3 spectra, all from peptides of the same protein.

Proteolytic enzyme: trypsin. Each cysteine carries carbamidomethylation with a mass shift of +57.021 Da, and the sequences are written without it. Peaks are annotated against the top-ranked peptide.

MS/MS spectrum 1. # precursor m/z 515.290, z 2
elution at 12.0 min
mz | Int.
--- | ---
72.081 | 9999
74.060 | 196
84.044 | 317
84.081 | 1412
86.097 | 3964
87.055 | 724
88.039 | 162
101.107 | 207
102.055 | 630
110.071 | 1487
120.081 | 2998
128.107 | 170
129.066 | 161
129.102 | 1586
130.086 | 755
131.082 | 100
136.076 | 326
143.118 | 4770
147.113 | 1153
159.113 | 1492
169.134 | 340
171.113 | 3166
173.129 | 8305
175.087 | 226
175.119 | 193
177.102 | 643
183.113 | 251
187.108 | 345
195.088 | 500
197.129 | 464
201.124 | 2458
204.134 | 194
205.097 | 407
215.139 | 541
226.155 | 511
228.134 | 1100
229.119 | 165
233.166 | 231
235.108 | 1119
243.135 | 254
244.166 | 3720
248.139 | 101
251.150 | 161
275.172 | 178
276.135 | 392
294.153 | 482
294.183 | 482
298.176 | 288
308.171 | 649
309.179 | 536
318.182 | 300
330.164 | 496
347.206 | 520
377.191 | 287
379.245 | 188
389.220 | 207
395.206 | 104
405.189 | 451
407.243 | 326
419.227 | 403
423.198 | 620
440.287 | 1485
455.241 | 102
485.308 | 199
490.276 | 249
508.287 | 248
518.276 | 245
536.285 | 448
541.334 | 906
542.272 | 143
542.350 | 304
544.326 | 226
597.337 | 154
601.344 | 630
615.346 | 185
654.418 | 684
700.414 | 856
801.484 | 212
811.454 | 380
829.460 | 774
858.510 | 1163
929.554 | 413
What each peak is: 147.113 (y1 +K), 294.183 (y2 +F), 544.326 (y4 +HI), 601.344 (y5 +G), 700.414 (y6 +V), 829.460 (y7 +E), 201.124 (b2 +SL), 330.164 (b3 +E), 129.102 (y1-H2O), 130.086 (y1-NH3), 811.454 (y7-H2O), 183.113 (b2-H2O), 173.129 (a2), 195.088 (int. GH), 215.139 (int. LE-CO), 229.119 (int. EV), 243.135 (int. LE), 251.150 (int. HI), 308.171 (int. GHI), 407.243 (int. VGHI), 423.198 (int. EVGH), 455.241 (int. GHIF), 72.081 (imm V), 84.044 (imm E-H2O), 84.081 (imm K-NH3), 86.097 (imm L/I), 101.107 (imm K), 102.055 (imm E), 110.071 (imm H), 120.081 (imm F)
Matches:
1. SLEVGHIFK [99%]
Another precursor seems to contribute: VAGFITPVPK, charge 2, m/z 514.81; its peaks: 171.113 (b2), 228.134 (b3), 244.166 (y2), 440.287 (y4), 541.334 (y5), 654.418 (y6), 801.484 (y7), 858.510 (y8)

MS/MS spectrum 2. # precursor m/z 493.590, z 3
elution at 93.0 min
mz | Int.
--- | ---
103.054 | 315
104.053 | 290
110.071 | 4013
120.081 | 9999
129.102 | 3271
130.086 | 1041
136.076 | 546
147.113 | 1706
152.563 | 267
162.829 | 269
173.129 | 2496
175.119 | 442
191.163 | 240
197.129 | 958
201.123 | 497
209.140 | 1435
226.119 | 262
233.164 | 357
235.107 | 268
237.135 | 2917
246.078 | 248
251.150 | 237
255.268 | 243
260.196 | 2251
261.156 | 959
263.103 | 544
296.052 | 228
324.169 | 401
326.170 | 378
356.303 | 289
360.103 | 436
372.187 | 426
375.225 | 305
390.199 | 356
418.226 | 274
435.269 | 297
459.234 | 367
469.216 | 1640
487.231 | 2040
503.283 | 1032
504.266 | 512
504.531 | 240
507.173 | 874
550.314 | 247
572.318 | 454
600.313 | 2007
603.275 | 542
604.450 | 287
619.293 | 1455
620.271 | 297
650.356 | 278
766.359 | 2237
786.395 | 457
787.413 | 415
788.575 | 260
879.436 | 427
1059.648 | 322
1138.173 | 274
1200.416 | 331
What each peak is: 147.113 (y1 +K), 260.196 (y2 +L), 375.225 (y3 +D), 504.266 (y4 +E), 619.293 (y5 +D), 766.359 (y6 +F), 879.436 (y7 +I), 237.135 (b2 +HV), 324.169 (b3 +S), 487.231 (b4 +Y), 600.313 (b5 +I), 129.102 (y1-H2O), 130.086 (y1-NH3), 469.216 (b4-H2O), 209.140 (a2), 459.234 (a4), 572.318 (a5), 235.107 (int. FD-CO), 263.103 (int. FD), 360.103 (int. DED), 507.173 (int. FDED), 110.071 (imm H), 120.081 (imm F), 136.076 (imm Y)
Matches:
1. HVSYIIFDEDLK [99%]

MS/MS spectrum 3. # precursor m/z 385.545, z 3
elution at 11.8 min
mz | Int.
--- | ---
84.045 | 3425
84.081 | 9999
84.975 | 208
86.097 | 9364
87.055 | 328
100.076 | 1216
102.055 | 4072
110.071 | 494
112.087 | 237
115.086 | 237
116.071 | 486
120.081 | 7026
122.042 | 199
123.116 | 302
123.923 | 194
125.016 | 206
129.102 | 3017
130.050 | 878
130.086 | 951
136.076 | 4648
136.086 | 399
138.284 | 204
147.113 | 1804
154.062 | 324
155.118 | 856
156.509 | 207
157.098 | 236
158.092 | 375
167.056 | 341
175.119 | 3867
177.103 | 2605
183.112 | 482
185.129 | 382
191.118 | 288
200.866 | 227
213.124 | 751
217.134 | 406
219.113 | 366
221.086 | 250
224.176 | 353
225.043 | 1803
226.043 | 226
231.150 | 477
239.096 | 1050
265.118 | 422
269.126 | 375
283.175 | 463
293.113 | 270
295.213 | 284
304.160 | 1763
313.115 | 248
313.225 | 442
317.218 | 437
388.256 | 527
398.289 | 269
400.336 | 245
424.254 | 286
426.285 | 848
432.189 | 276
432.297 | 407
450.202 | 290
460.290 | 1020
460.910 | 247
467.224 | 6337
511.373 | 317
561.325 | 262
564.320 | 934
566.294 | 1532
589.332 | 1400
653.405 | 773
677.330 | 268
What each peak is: 175.119 (y1 +R), 304.160 (y2 +E), 467.224 (y3 +Y), 566.294 (y4 +V), 313.225 (b3 +KLA), 460.290 (b4 +F), 589.332 (b5 +E), 158.092 (y1-NH3), 450.202 (y3-NH3), 677.330 (y5-H2O), 224.176 (b2-H2O), 295.213 (b3-H2O), 432.297 (a4), 185.129 (int. LA), 191.118 (int. AF-CO), 219.113 (int. AF), 265.118 (int. YE-CO), 293.113 (int. YE), 84.045 (imm E-H2O), 84.081 (imm K-NH3), 86.097 (imm L/I), 102.055 (imm E), 112.087 (imm R-NH3), 120.081 (imm F), 136.076 (imm Y)
Matches:
1. KLAFEVYER [99%]

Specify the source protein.
Proline--tRNA ligase (proS, P56124, Helicobacter pylori).

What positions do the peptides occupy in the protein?
HVSYIIFDEDLK (349-360), SLEVGHIFK (413-421), KLAFEVYER (495-503).

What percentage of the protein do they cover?
Together they cover 30 out of 577 residues (5%).